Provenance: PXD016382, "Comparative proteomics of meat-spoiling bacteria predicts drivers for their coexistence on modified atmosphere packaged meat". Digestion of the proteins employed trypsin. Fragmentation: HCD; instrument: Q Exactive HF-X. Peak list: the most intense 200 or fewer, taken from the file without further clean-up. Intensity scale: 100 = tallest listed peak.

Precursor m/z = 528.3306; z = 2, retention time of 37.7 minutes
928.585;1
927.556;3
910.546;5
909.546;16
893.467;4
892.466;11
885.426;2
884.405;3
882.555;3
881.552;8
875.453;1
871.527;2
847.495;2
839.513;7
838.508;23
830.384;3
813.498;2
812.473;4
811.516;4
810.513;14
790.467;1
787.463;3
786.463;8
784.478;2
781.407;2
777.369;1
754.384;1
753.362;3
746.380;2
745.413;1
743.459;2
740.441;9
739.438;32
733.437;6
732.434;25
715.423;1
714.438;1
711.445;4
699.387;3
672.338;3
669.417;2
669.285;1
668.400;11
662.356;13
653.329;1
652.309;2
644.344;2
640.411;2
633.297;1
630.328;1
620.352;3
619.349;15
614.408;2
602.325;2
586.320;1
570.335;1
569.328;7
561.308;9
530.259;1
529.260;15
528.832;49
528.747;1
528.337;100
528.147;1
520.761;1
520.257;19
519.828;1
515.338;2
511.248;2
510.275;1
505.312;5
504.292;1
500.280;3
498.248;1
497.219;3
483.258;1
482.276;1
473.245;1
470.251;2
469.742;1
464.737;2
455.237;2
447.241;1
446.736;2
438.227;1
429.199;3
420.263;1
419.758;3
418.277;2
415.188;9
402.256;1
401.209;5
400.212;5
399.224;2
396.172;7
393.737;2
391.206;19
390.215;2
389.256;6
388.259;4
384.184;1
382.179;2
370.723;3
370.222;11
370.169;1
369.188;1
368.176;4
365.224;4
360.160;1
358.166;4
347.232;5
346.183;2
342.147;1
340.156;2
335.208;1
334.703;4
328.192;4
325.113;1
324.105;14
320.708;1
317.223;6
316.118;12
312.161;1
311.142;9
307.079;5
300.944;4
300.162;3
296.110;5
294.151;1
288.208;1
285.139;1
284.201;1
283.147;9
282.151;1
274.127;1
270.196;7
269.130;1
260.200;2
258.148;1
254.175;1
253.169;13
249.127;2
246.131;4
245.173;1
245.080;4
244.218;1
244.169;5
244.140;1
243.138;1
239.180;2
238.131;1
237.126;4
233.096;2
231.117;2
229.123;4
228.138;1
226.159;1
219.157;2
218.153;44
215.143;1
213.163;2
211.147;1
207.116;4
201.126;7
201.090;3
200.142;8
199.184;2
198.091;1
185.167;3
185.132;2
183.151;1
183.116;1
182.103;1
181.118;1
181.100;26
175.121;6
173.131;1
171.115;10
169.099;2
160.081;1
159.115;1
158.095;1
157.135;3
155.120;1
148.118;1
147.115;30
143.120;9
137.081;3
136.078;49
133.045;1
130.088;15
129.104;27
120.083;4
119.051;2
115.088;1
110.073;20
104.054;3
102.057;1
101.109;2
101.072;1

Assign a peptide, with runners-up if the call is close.
LRPAMVAVAK - high

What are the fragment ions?
147.115 y1; 218.153 y2; 317.223 y3; 388.259 y4; 244.169 y5++; 786.463 y8; 393.737 y8++; 270.196 b2; 569.328 b5; 668.400 b6; 334.703 b6++; 739.438 b7; 370.222 b7++; 838.508 b8; 419.758 b8++; 909.546 b9; 129.104 y1-H2O; 130.088 y1-NH3; 200.142 y2-H2O; 201.126 y2-NH3; 253.169 b2-NH3; 711.445 a7; 810.513 a8; 881.552 a9; 470.251 int PAMVA; 101.109 imm. K; 104.054 imm. M; 148.118 y1 13C; 219.157 y2 13C; 254.175 b2-NH3 13C; 370.723 b7++ 13C; 420.263 b8++ 13C; 570.335 b5 13C; 740.441 b7 13C; 787.463 y8 13C; 811.516 a8 13C; 839.513 b8 13C; 882.555 a9 13C; 910.546 b9 13C

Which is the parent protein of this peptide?
Protein GrpE (grpE, A0AB35FX29, Leuconostoc gelidum), residues 180 to 189 (shared; other genes: 1).

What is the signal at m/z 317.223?
The ion y3 accounts for m/z 317.223: the last 3 residues (VAK), charge 1+.

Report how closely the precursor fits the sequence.
Expected m/z 528.3233; deviation +13.7 ppm.

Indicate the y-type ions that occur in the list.
y1, y2, y3, y4, y5 and y8.